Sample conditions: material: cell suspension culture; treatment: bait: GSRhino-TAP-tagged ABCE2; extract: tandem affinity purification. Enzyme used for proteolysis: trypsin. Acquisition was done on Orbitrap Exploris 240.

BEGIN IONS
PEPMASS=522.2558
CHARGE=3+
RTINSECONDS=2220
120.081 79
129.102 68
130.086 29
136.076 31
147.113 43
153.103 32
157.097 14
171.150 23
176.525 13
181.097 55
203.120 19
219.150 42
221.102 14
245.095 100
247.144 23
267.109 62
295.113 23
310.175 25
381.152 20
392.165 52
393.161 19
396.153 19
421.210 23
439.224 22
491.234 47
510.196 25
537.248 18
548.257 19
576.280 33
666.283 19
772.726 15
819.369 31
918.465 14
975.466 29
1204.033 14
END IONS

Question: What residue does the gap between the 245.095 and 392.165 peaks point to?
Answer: That is a gap of 147.070, so it matches phenylalanine (F) (residue mass 147.068).

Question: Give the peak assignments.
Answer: 245.095 = b2; 120.081 = immonium F; 129.102 = y1-H2O; 267.109 = internal EH; 181.097 = b2-CH4SO; 392.165 = b3; 491.234 = b4; 147.113 = y1; 219.150 = internal FV-CO; 576.280 = y4; 136.076 = immonium Y; 819.369 = y6; 130.086 = y1-NH3; 975.466 = y8; 310.175 = y2; 510.196 = internal NEHE; 295.113 = internal M[+15.9949]F; 247.144 = internal FV; 421.210 = y3-H2O; 439.224 = y3; 381.152 = internal NEH; 396.153 = internal EHE; 157.097 = internal VG

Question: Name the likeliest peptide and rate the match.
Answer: PM[+15.9949]FVVGVNEHEYK (confidence 95%)

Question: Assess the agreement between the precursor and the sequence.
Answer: Calc. m/z 522.2537, error +4.1 ppm.

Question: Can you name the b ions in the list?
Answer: b2, b3 and b4.

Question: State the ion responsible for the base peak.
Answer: m/z 245.095: b2, the first 2 residues (PM), charge 1+.

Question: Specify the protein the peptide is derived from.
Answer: Glyceraldehyde-3-phosphate dehydrogenase GAPC2, cytosolic (GAPC2, Q9FX54), residues 133 to 145; the same sequence is also encoded elsewhere (other genes: 6).